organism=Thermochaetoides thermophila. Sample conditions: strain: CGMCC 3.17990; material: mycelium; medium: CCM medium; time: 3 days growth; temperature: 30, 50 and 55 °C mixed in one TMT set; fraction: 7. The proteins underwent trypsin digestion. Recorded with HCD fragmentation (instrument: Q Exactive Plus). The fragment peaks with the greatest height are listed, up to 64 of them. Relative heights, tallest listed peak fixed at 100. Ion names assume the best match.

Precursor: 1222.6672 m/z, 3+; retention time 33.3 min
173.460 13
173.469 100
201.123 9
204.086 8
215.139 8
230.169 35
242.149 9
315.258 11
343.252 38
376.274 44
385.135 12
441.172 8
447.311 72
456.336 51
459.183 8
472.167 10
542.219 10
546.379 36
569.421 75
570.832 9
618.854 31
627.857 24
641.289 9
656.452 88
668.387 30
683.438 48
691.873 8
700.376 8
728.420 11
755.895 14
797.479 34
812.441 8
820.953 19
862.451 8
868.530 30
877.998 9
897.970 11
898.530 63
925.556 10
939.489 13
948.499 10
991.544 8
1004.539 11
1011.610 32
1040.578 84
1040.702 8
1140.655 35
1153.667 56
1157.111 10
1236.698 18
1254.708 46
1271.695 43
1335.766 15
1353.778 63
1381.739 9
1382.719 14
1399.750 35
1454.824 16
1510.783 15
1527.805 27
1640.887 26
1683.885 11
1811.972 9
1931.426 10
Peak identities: [(201.123, "internal IS"), (215.139, "internal IT"), (230.169, "intact tag"), (242.149, "internal LQ"), (315.258, "a1"), (343.252, "b1"), (376.274, "y1"), (385.135, "internal PDGD"), (447.311, "y2"), (456.336, "b2"), (546.379, "y3"), (569.421, "b3"), (570.832, "y8++"), (656.452, "b4"), (683.438, "y4"), (691.873, "y10-NH3++"), (700.376, "y10++"), (755.895, "y11-NH3++"), (797.479, "y5"), (812.441, "y12-NH3++"), (820.953, "y12++"), (868.530, "b6"), (898.530, "y6"), (925.556, "b7"), (1011.610, "y7"), (1040.578, "b8"), (1140.655, "y8"), (1153.667, "b9"), (1157.111, "y19++"), (1236.698, "b10-H2O"), (1254.708, "b10"), (1271.695, "y9"), (1335.766, "b11-H2O"), (1353.778, "b11"), (1381.739, "y10-H2O"), (1382.719, "y10-NH3"), (1399.750, "y10"), (1454.824, "b12"), (1510.783, "y11-NH3"), (1527.805, "y11"), (1640.887, "y12"), (1683.885, "b14")]
Match: [+229.1629]-ILISPDGDITVTNDGATILQQMEITNHVAK[+229.1629] (0.99)
Modifications: a TMT 6/10/11-plex tag on the N-terminus and a TMT 6/10/11-plex tag on K30
Chemical formula: C154[13C]8H271N39[15N]2O52S
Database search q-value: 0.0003
Source protein: T-complex protein 1 subunit epsilon (CTHT_0044220, G0S918)
Taxon: Chaetomium thermophilum
Precursor neutral mass: 3664.980 Da
Order not shown by the fragments: P5-D6, N13-D14, G15-I18